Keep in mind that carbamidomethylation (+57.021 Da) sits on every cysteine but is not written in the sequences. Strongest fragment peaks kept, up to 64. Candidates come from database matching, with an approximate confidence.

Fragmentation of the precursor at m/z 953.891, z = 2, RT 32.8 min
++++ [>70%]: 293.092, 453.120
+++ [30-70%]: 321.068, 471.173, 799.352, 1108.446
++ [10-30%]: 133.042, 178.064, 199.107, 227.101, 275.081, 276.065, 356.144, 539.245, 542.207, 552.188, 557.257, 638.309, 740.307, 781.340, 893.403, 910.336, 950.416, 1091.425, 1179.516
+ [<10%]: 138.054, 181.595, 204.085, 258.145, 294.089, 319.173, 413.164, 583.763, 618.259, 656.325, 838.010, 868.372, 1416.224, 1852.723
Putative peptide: GVTPEEDAPTAGTEVCCN (strong)
Modified residues: only the fixed ones; Backbone bonds with an ion: 6 of 17; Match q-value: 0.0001; Protein's organism: Toxoplasma gondii; Precursor neutral mass: 1905.767 Da; Stretches of unproven order: G1-T3, P4-A8, P9-T10, A11-E14, C17-N18
Peak labels:
- 293.09: y2
- 453.12: y3
- 552.19: y4
- 910.34: y8
- 1108.45: y10
- 258.15: b3
- 799.35: b8
- 275.08: y2-18
- 276.07: y2-17
- 1091.43: y10-17
- 781.34: b8-18
- 199.11: internal TP
- 227.10: internal PE
- 321.07: internal CC
- 356.14: internal PEE
- 413.16: internal EDAP
- 471.17: internal PEED
- 542.21: internal PEEDA
- 557.26: internal PTAGTE
- 133.04: imm. C(cam)

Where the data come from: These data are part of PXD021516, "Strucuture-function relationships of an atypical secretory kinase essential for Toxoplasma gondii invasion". Origin (species): Toxoplasma gondii GT1. Digestion enzyme: trypsin. Spectra from Q Exactive Plus.